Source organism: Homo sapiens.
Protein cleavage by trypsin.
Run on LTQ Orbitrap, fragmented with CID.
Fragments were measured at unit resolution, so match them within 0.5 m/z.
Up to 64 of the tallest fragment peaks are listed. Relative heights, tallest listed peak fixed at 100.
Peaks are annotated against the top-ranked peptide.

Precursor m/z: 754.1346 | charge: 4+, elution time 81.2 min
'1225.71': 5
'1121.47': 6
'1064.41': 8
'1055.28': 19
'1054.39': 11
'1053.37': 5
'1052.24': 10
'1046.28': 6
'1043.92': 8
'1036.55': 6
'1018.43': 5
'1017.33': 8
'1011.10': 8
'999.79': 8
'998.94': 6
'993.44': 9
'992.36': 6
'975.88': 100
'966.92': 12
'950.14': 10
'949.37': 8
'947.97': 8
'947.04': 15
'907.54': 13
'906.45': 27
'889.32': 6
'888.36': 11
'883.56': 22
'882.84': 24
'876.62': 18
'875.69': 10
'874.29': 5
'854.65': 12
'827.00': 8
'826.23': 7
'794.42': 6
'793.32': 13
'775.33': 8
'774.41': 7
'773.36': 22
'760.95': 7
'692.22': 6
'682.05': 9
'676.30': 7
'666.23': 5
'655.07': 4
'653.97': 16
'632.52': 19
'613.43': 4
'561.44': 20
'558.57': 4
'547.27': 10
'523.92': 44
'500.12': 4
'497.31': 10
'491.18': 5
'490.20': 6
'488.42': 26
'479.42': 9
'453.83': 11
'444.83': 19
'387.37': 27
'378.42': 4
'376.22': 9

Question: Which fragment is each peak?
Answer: 376.22: y1 +K(tmt), 490.20: y2 +N, 547.27: y3 +G, 676.30: y4 +E, 773.36: y5 +P, 387.37: y5²⁺, 888.36: y6 +D, 444.83: y6²⁺, 1017.33: y7 +E, 632.52: y9²⁺ +FV, 682.05: y10²⁺ +V, 854.65: y13²⁺ +DVM, 882.84: y14²⁺ +G, 947.04: y15²⁺ +Q, 975.88: y16²⁺ +G, 1011.10: y17²⁺ +A, 692.22: b4, 793.32: b5 +T, 906.45: b6 +I, 993.44: b7 +S, 1064.41: b8 +A, 1121.47: b9 +G, 760.95: b13²⁺, 949.37: b16²⁺ +MVF, 998.94: b17²⁺ +V, 775.33: b5-H2O, 523.92: b8-H2O²⁺, 1036.55: a8, 1054.39: y18²⁺ or b18-H2O²⁺, 774.41: y5 13C, 794.42: b5 13C, 889.32: y6 13C, 907.54: b6 13C, 1018.43: y7 13C

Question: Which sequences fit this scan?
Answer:
1. (tmt)-FTVDTISAGQGDVMVFVEDPEGNK(tmt)	very high, 99%

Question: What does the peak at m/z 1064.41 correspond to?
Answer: Ion b8 is the peak at m/z 1064.41: the first 8 residues (FTVDTISA), charge 1+.

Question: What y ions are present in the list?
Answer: y1, y2, y3, y4, y5, y6, y7, y9, y10, y13, y14, y15, y16 and y17.